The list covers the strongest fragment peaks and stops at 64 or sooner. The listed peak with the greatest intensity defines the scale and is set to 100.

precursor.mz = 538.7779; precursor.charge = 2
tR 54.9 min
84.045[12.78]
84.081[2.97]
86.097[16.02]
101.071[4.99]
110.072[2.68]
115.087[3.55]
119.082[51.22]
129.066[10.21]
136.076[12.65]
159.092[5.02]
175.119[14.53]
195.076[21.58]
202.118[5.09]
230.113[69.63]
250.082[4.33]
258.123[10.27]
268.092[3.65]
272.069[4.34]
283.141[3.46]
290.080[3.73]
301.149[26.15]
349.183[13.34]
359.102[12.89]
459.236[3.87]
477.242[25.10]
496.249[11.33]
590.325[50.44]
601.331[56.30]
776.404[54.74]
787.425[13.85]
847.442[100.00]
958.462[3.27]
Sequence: TQAWLQSSR (prob. 99%)
Mods: none; Intensity explained: 65%; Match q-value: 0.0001
What each peak is:
175.119  y1
349.183  y3
477.242  y4
590.325  y5
776.404  y6
847.442  y7
230.113  b2
301.149  b3
283.141  b3-H2O
202.118  a2
258.123  int. AW
84.045  immonium Q-NH3
86.097  immonium L/I
101.071  immonium Q
159.092  immonium W

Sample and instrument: Proteins were digested with trypsin. Measurements were performed with Q Exactive Plus as the instrument.